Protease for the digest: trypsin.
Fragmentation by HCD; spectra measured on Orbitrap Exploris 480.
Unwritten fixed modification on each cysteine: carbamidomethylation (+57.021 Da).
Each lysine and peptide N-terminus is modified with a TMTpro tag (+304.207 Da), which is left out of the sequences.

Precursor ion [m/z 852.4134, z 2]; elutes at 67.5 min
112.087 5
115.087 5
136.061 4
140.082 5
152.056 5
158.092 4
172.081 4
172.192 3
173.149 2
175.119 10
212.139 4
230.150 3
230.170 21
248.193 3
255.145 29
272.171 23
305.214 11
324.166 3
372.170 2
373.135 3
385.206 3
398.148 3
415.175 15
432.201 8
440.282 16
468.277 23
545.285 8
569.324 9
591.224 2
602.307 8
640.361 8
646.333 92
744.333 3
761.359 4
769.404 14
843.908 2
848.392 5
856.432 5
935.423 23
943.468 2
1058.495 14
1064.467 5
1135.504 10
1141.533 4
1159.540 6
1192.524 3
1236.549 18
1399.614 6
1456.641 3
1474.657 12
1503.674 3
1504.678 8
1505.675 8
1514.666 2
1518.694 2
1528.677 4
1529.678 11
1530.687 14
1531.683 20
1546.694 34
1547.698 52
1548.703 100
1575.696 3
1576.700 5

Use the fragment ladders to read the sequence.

The precursor ion at m/z 852.4134 carries charge 2+, so its neutral mass is 1702.812 Da.

y series from the C-terminal end, starting value H2O + H+ (19.018):
y1 175.119: +156.101 = R
y2 272.171: +97.052 = P
y3 432.201: +160.030 = C(+57.02)
y4 545.285: +113.084 = L/I
y5 646.333: +101.048 = T
y6 761.359: +115.026 = D
y7 848.392: +87.033 = S
y8 935.423: +87.031 = S
y9 1064.467: +129.044 = E
y10 1135.504: +71.037 = A
y11 1236.549: +101.045 = T
MH+ minus the last y ion: 467.27 = Y with the terminal +304.21

The b series is read from the N-terminus and starts from a proton (1.007):
b1 468.277: +467.270 = Y with the terminal +304.21
b2 569.324: +101.047 = T
b3 640.361: +71.037 = A
b4 769.404: +129.043 = E
b5 856.432: +87.028 = S
b6 943.468: +87.036 = S
b7 1058.495: +115.027 = D
b8 1159.540: +101.045 = T

YTAESSDTLCPR, calculated mass 1702.816 Da, is the peptide that was matched. The masses do not tell L from I, so that choice is not read from the ladders.

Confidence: secure, 99%
Fragment assignments: 112.087 is imm R-NH3, 158.092 is y1-NH3, 175.119 is y1, 255.145 is y2-NH3, 272.171 is y2, 305.214 is whole tag, 415.175 is y3-NH3, 432.201 is y3, 440.282 is a1, 468.277 is b1, 545.285 is y4, 569.324 is b2, 640.361 is b3, 646.333 is y5, 744.333 is y6-NH3, 761.359 is y6, 769.404 is b4, 843.908 is parent-NH3²⁺, 848.392 is y7, 856.432 is b5, 935.423 is y8, 943.468 is b6, 1058.495 is b7, 1064.467 is y9, 1135.504 is y10, 1141.533 is b8-H2O, 1159.540 is b8, 1236.549 is y11